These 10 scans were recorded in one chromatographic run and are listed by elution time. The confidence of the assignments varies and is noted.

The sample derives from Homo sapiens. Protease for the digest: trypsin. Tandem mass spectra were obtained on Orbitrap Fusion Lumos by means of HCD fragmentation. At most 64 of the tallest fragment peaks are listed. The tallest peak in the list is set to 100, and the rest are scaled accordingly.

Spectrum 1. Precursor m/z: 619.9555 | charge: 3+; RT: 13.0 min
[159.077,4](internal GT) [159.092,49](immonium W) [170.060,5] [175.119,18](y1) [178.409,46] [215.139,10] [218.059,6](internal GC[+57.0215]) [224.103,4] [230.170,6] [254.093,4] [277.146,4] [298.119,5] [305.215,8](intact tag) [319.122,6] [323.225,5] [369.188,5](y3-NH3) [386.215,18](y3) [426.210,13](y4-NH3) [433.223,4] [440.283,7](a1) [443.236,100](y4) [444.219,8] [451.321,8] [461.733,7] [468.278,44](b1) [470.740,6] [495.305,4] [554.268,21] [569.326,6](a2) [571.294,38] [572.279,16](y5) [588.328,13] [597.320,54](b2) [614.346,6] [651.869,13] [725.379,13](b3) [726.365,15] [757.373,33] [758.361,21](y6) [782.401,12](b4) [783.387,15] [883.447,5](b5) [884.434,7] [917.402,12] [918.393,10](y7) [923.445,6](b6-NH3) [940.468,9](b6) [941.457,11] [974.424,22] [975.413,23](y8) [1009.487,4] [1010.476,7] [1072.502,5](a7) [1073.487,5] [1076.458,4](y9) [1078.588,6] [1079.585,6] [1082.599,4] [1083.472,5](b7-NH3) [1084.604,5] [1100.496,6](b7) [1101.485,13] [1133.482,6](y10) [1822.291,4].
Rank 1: [+304.2071]-YEQGTGC[+57.0215]WQ[+0.9840]GPNR (confidence 0.75); [+304.2071]-YEQ[+0.9840]GTGC[+57.0215]WQGPNR (confidence 0.05)
Same sequence; the site is what is uncertain.

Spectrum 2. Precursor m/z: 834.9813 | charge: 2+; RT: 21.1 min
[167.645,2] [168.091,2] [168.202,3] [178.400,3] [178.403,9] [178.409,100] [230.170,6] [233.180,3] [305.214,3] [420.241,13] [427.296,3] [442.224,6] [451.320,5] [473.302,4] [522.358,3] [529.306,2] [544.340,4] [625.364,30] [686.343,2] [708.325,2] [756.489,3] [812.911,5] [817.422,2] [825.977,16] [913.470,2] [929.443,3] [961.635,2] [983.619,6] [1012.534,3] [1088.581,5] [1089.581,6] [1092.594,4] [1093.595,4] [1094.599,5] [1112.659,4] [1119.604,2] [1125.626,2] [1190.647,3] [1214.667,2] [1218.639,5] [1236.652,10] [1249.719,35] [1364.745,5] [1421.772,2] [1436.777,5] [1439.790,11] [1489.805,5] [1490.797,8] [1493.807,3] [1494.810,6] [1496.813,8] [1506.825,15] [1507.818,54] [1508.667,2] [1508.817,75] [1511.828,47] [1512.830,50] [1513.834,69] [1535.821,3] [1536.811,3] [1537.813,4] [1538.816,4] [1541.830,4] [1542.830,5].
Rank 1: unknown

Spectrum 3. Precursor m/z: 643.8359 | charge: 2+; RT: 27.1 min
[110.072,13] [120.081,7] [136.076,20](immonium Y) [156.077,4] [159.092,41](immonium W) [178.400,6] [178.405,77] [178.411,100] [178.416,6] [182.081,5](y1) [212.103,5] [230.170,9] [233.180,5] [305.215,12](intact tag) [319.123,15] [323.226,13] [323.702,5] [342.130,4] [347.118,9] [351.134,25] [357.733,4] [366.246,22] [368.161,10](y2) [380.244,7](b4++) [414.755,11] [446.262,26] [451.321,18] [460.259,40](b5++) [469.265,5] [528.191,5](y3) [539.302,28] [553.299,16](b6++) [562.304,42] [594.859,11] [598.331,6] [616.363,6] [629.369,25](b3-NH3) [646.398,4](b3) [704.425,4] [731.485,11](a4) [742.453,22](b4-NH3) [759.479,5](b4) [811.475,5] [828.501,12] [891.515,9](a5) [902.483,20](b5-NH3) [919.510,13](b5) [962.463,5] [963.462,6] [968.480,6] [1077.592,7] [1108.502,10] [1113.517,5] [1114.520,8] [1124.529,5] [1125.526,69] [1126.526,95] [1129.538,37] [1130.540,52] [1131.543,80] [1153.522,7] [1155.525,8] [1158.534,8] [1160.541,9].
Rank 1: [+304.2071]-RGQIC[+57.0215]WY (confidence 0.85)
PTMs: a TMTpro tag on the N-terminus and carbamidomethylation on C5
Formula: C52[13C]7H88N14[15N]2O14S
Calculated monoisotopic mass: 1285.6562 Da
Matched intensity: 22%
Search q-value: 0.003

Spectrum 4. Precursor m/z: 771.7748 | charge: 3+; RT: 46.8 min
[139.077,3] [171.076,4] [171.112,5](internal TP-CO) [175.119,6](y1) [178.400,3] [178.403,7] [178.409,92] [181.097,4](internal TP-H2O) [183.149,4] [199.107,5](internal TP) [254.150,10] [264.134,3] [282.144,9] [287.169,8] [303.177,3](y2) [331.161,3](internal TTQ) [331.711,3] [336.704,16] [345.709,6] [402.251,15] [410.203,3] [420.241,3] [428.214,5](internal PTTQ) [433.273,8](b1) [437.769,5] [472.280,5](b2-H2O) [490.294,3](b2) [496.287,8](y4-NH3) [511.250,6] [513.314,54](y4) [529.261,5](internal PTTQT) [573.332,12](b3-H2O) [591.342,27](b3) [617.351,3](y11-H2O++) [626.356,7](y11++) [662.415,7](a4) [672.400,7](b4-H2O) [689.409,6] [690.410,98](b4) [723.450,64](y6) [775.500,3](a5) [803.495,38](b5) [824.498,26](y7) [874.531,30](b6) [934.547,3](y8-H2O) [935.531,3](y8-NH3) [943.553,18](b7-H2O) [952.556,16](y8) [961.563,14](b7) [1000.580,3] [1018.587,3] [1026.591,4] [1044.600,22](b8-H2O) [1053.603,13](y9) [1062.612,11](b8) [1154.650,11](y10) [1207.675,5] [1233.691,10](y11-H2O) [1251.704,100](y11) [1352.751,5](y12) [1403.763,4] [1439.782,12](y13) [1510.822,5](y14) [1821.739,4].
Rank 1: [+304.2071]-QGTVIASTPTTQTPIPLQR (confidence 0.99)
PTMs: a TMTpro tag on the N-terminus
Formula: C95[13C]7H174N26[15N]2O32
Calculated monoisotopic mass: 2312.3024 Da
Matched intensity: 75%
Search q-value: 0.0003

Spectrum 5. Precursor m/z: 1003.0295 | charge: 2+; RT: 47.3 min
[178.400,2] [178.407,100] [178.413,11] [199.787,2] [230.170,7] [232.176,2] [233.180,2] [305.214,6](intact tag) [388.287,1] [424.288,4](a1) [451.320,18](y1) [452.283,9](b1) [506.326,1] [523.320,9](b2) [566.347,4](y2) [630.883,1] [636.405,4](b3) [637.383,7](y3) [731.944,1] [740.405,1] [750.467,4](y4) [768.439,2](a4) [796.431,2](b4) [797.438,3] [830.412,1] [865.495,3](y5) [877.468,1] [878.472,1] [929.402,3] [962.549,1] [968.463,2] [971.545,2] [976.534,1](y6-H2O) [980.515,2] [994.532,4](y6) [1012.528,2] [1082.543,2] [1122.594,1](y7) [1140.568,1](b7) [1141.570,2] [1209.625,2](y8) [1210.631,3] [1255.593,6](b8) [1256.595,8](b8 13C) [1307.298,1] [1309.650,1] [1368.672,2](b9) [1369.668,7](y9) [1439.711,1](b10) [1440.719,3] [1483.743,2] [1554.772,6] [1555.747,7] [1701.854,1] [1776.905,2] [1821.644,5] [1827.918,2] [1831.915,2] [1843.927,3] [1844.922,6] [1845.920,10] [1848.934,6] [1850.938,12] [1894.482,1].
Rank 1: [+304.2071]-FALC[+57.0215]SQEDIADK[+304.2071] (confidence 0.99)
PTMs: a TMTpro tag on the N-terminus, carbamidomethylation on C4 and a TMTpro tag on K12
Formula: C75[13C]14H143N17[15N]4O28S
Calculated monoisotopic mass: 2004.0483 Da
Matched intensity: 32%
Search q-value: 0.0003

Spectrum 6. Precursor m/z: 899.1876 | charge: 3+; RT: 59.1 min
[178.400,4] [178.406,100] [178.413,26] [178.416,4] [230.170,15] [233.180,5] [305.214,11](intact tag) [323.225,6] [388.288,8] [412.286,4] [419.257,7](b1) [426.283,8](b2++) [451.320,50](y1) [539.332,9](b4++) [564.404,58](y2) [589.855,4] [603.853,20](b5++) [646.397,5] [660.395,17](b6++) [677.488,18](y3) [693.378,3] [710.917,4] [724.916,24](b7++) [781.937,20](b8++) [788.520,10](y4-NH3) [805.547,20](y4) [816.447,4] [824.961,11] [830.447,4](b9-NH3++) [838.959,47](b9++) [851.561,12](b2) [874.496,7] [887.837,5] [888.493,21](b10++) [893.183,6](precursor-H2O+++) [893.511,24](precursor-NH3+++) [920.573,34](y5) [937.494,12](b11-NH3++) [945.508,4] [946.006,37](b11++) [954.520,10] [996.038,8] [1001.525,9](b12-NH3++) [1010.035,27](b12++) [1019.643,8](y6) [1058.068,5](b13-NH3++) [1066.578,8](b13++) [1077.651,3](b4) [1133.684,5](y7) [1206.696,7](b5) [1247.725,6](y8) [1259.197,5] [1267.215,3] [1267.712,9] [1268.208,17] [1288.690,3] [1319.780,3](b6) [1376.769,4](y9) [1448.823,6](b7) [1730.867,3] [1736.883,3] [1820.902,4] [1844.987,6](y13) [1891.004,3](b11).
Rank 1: [+304.2071]-NK[+304.2071]PEELENNVDQILK[+304.2071] (confidence 0.99)
PTMs: a TMTpro tag on the N-terminus, a TMTpro tag on K2 and a TMTpro tag on K15
Formula: C100[13C]21H202N24[15N]6O37
Calculated monoisotopic mass: 2694.5374 Da
Matched intensity: 67%
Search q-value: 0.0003

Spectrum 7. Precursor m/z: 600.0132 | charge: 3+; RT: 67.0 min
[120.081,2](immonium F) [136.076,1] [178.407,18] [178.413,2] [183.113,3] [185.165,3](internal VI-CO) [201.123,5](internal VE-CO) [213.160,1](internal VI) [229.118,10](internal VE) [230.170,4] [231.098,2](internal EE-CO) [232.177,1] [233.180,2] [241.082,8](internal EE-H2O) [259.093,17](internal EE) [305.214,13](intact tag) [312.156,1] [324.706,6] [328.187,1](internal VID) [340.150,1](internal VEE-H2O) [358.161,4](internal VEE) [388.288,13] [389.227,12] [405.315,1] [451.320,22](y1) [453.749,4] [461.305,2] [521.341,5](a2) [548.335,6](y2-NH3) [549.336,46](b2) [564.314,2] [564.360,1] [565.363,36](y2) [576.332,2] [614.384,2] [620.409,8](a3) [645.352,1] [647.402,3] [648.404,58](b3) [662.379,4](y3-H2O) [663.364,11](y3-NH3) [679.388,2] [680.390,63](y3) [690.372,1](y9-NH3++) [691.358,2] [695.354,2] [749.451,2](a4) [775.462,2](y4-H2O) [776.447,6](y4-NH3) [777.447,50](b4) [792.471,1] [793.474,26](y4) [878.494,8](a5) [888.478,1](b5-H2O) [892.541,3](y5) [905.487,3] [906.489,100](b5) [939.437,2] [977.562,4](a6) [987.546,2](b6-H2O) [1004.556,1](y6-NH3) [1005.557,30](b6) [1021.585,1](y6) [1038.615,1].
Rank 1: [+304.2071]-PFVEEVIDNK[+304.2071] (confidence 0.99)
PTMs: a TMTpro tag on the N-terminus and a TMTpro tag on K10
Formula: C70[13C]14H134N14[15N]4O24
Calculated monoisotopic mass: 1797.0169 Da
Matched intensity: 86%
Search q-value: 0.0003

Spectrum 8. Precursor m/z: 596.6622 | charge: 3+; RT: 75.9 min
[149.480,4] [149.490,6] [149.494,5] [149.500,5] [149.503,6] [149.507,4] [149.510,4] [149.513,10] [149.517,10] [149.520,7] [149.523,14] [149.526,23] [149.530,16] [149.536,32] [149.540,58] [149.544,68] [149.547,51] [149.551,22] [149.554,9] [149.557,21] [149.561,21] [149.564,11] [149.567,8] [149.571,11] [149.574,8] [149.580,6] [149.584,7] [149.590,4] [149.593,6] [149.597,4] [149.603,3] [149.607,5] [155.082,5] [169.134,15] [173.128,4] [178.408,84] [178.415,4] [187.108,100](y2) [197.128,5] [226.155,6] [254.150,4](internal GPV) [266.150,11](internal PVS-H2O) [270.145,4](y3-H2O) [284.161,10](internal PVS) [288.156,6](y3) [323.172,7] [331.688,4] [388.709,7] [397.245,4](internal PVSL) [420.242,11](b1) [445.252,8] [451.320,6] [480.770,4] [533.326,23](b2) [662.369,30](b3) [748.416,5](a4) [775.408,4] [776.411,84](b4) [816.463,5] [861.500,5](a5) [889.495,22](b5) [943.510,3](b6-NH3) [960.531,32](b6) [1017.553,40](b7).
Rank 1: [+304.2071]-DLENLAGPVSLSTPA (confidence 0.99)
PTMs: a TMTpro tag on the N-terminus
Formula: C72[13C]7H131N17[15N]2O27
Calculated monoisotopic mass: 1786.9637 Da
Matched intensity: 38%
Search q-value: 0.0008

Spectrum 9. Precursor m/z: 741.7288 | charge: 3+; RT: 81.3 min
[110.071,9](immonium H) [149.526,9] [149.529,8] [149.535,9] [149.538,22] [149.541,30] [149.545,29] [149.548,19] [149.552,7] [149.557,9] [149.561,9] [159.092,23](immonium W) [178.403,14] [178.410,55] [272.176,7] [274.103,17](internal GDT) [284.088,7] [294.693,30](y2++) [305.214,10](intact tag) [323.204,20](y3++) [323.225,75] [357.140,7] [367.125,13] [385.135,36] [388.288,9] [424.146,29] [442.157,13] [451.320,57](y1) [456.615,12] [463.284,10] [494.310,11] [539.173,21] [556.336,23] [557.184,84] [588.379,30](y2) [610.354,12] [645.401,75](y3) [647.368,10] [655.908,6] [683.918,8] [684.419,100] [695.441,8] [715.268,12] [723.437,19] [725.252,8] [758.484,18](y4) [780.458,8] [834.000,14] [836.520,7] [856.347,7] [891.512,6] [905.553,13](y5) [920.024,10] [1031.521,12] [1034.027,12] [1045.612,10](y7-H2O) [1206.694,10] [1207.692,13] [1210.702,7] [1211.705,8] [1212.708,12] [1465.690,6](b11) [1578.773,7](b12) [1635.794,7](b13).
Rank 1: [+304.2071]-Q[-17.0265]GDTGDWIGTFLGHK[+304.2071] (confidence 0.35)

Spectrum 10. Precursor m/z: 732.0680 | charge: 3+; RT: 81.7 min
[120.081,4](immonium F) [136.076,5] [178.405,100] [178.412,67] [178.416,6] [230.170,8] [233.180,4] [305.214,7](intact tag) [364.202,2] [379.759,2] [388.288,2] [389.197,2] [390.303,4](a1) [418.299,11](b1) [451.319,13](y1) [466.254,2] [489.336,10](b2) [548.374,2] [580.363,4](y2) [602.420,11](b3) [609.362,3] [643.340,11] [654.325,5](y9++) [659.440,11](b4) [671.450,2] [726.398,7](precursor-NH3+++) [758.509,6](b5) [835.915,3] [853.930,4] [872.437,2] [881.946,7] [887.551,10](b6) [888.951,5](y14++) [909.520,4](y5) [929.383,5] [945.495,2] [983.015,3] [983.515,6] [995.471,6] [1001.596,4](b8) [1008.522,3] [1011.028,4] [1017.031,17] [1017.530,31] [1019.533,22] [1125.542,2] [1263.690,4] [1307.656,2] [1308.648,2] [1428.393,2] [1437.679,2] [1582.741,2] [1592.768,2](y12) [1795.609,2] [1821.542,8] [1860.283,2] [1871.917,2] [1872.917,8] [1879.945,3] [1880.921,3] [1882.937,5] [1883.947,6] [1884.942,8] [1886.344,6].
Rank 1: [+304.2071]-LAIGVEGGFDLSEEK[+304.2071] with a sodium ion in place of a proton (+21.982 Da); the site is not settled (confidence 0.90)